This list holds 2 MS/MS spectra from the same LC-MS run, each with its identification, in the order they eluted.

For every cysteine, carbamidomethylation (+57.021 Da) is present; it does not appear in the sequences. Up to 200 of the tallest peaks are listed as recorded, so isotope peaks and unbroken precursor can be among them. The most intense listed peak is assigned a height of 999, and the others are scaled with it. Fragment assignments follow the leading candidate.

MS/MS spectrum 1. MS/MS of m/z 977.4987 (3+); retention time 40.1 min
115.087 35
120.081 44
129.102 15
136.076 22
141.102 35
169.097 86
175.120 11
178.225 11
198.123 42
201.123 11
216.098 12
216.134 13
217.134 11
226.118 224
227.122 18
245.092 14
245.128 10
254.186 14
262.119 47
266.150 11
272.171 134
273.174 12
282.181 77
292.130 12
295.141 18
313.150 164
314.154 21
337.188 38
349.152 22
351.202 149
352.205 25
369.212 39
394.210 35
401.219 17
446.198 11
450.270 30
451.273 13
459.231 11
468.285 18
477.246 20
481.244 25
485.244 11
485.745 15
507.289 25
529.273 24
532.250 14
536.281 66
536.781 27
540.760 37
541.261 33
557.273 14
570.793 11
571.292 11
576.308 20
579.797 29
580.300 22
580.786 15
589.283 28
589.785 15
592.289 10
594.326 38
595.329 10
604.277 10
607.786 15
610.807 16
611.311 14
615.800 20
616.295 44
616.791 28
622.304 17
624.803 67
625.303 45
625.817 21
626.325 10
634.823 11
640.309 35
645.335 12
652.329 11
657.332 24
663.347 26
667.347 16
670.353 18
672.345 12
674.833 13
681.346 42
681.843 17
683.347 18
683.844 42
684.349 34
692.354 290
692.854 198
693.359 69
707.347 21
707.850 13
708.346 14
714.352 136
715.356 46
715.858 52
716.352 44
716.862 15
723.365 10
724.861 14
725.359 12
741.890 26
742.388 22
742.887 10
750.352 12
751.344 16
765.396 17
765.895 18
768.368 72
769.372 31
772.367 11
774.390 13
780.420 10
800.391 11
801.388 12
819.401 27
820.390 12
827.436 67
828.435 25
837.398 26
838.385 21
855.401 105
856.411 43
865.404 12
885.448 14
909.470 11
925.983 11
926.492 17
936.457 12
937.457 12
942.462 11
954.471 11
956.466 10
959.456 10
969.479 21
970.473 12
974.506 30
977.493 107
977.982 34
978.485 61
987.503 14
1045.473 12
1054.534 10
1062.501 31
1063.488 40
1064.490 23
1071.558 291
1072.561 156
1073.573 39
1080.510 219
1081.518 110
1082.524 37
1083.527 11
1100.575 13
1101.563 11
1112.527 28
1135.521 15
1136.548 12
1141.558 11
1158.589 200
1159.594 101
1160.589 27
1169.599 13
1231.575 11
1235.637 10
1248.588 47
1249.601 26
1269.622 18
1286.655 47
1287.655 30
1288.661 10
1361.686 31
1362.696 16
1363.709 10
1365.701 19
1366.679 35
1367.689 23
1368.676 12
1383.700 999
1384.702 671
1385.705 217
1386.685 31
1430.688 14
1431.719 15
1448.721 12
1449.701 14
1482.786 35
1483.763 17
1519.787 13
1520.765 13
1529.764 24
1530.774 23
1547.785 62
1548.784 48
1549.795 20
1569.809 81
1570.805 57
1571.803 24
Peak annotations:
mz,ion
175.120,y1 +R
272.171,y2 +P
401.219,y3 +E
529.273,y4 +Q
657.332,y5 +Q
714.352,y6 +G
827.436,y7 +L
974.506,y8 +F
1071.558,y9 +P
536.281,y9(2+)
1158.589,y10 +S
579.797,y10(2+)
1286.655,y11 +Q
1383.700,y12 +P
692.354,y12(2+)
741.890,y13(2+) +V
1569.809,y14 +S
925.983,y17(2+) +PAI
262.119,b2 +FN
349.152,b3 +S
477.246,b4 +K
640.309,b5 +Y
768.368,b6 +Q
855.401,b7 +S
1080.510,b9 +PQ
540.760,b9(2+)
589.283,b10(2+) +P
624.803,b11(2+) +A
1361.686,b12 +I
681.346,b12(2+)
1448.721,b13 +S
724.861,b13(2+)
1547.785,b14 +V
774.390,b14(2+)
1054.534,y9-NH3
1141.558,y10-NH3
570.793,y10-H2O(2+)
1269.622,y11-NH3
634.823,y11-H2O(2+)
1365.701,y12-H2O
1366.679,y12-NH3
683.347,y12-H2O(2+)
683.844,y12-NH3(2+)
245.092,b2-NH3
459.231,b4-H2O
622.304,b5-H2O
750.352,b6-H2O
751.344,b6-NH3
1062.501,b9-H2O
1063.488,b9-NH3
532.250,b9-NH3(2+)
1231.575,b11-NH3
615.800,b11-H2O(2+)
616.295,b11-NH3(2+)
672.345,b12-H2O(2+)
715.858,b13-H2O(2+)
1529.764,b14-H2O
765.396,b14-H2O(2+)
1519.787,a14
977.493,p(3+)
141.102,internal PA-CO
169.097,internal PA
198.123,internal PQ-CO
201.123,internal IS
216.098,internal QS
216.134,internal SK
217.134,internal PF-CO
226.118,internal PQ
245.128,internal PF
282.181,internal PAI
292.130,internal YQ
295.141,internal QSP-H2O
313.150,internal QSP
369.212,internal PAIS
394.210,internal PQPA
468.285,internal PAISV
507.289,internal PQPAI
557.273,internal PQSPF
594.326,internal PQPAIS
670.353,internal PQSPFL
120.081,immonium F
136.076,immonium Y
227.122,internal PQ isotope
273.174,y2 isotope
314.154,internal QSP isotope
536.781,y9(2+) isotope
541.261,b9(2+) isotope
571.292,y10-H2O(2+) isotope
580.300,y10(2+) isotope
589.785,b10(2+) isotope
595.329,internal PQPAIS isotope
616.791,b11-NH3(2+) isotope
625.303,b11(2+) isotope
681.843,b12(2+) isotope
684.349,y12-NH3(2+) isotope
692.854,y12(2+) isotope
693.359,y12(2+) 2nd isotope
715.356,y6 isotope
725.359,b13(2+) isotope
742.388,y13(2+) isotope
742.887,y13(2+) 2nd isotope
765.895,b14-H2O(2+) isotope
769.372,b6 isotope
828.435,y7 isotope
856.411,b7 isotope
926.492,y17(2+) isotope
1064.490,b9-NH3 isotope
1072.561,y9 isotope
1073.573,y9 2nd isotope
1081.518,b9 isotope
1082.524,b9 2nd isotope
1083.527,b9 3rd isotope
1159.594,y10 isotope
1160.589,y10 2nd isotope
1287.655,y11 isotope
1288.661,y11 2nd isotope
1362.696,b12 isotope
1363.709,b12 2nd isotope
1367.689,y12-NH3 isotope
1384.702,y12 isotope
1385.705,y12 2nd isotope
1530.774,b14-H2O isotope
1548.784,b14 isotope
1549.795,b14 2nd isotope
1570.805,y14 isotope
1571.803,y14 2nd isotope
Peptide candidates: {"FNSKYQSPQPAISVPQSPFLGQQEPR": "99%"}
Monoisotopic mass: 2929.4723 Da; Error: +0.7 ppm

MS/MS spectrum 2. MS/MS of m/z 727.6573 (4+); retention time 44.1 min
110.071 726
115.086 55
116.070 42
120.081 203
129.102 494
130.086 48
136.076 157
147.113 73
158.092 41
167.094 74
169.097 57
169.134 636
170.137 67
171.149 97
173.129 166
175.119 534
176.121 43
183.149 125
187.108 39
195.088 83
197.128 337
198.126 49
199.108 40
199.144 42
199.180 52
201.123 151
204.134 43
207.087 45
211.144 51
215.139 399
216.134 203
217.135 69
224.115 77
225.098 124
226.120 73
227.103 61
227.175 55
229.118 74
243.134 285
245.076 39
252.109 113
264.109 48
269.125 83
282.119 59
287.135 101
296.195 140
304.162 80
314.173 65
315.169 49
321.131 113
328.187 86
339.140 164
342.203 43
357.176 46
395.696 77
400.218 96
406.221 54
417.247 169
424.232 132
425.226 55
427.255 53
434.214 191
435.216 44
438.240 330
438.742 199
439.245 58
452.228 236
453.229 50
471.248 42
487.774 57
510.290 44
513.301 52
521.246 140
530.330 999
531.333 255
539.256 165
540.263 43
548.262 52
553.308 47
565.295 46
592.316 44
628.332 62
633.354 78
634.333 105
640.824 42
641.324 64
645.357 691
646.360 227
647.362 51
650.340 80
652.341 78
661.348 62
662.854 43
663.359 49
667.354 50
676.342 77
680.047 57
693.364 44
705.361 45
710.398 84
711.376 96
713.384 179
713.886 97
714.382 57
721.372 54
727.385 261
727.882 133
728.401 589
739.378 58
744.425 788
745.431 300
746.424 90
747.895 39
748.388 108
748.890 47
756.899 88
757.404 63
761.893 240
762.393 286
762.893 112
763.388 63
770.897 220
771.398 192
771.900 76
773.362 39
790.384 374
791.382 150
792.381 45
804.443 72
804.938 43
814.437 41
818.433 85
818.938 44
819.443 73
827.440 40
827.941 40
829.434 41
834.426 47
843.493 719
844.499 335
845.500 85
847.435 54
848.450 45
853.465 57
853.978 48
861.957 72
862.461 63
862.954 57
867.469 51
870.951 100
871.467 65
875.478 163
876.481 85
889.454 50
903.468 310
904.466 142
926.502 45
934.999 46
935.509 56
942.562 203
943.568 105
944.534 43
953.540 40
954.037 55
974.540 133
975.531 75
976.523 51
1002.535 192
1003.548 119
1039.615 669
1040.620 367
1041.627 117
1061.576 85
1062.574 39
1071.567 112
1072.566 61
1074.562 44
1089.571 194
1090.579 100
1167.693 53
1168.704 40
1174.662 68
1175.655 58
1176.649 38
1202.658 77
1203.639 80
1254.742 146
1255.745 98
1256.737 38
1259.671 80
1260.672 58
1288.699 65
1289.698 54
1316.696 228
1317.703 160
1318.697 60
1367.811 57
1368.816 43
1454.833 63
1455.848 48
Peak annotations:
mz,ion
175.119,y1 +R
304.162,y2 +E
417.247,y3 +L
530.330,y4 +L
645.357,y5 +D
744.425,y6 +V
843.493,y7 +V
942.562,y8 +V
1039.615,y9 +P
1254.742,y11 +SK
953.540,y18(2+)
243.134,b2 +LE
357.176,b3 +N
676.342,b5 +YR
790.384,b6 +N
395.696,b6(2+)
903.468,b7 +L
1002.535,b8 +V
1089.571,b9 +S
1202.658,b10 +L
1259.671,b11 +G
1316.696,b12 +G
770.897,b14(2+) +HS
827.440,b15(2+) +I
870.951,b16(2+) +S
934.999,b17(2+) +K
158.092,y1-NH3
287.135,y2-NH3
400.218,y3-NH3
513.301,y4-NH3
628.332,y5-NH3
314.173,y5-H2O(2+)
944.534,y18-H2O(2+)
773.362,b6-NH3
1071.567,b9-H2O
650.340,b12-NH3(2+)
761.893,b14-H2O(2+)
818.433,b15-H2O(2+)
861.957,b16-H2O(2+)
215.139,a2
762.393,a6
875.478,a7
974.540,a8
1061.576,a9
1174.662,a10
1288.699,a12
167.094,internal GH-CO
169.097,internal VS-H2O
169.134,internal PV-CO
171.149,internal VV-CO
173.129,internal SL-CO
187.108,internal VS
195.088,internal GH
197.128,internal PV
199.144,internal VV
199.180,internal LL-CO
201.123,internal SL
207.087,internal HS-H2O
216.134,internal SK
225.098,internal HS
227.175,internal LL
229.118,internal DL
252.109,internal GGH
264.109,internal GHS-H2O
282.119,internal GHS
296.195,internal PVV
315.169,internal SLGG
328.187,internal VDL
339.140,internal GGHS
342.203,internal DLL
427.255,internal VVDL
434.214,internal NYR
471.248,internal DLLE
510.290,internal PVVVD
548.262,internal NYRN
110.071,immonium H
136.076,immonium Y
170.137,internal PV-CO isotope
176.121,y1 isotope
217.135,internal SK isotope
435.216,internal NYR isotope
531.333,y4 isotope
646.360,y5 isotope
647.362,y5 2nd isotope
745.431,y6 isotope
771.398,b14(2+) isotope
771.900,b14(2+) 2nd isotope
791.382,b6 isotope
792.381,b6 2nd isotope
818.938,b15-H2O(2+) isotope
819.443,b15-H2O(2+) 2nd isotope
827.941,b15(2+) isotope
844.499,y7 isotope
845.500,y7 2nd isotope
862.461,b16-H2O(2+) isotope
862.954,b16-H2O(2+) 2nd isotope
876.481,a7 isotope
904.466,b7 isotope
943.568,y8 isotope
954.037,y18(2+) isotope
1003.548,b8 isotope
1040.620,y9 isotope
1041.627,y9 2nd isotope
1062.574,a9 isotope
1072.566,b9-H2O isotope
1090.579,b9 isotope
1175.655,a10 isotope
1176.649,a10 2nd isotope
1255.745,y11 isotope
1260.672,b11 isotope
1289.698,a12 isotope
1317.703,b12 isotope
1318.697,b12 2nd isotope
Peptide candidates: {"LENYRNLVSLGGHSISKPVVVDLLER": "99%"}
Monoisotopic mass: 2906.5978 Da; Error: +0.8 ppm

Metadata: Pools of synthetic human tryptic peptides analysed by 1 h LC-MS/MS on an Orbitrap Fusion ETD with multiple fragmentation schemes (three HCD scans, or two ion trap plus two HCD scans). The experiment used HCD for fragmentation. Source: synthetic peptides.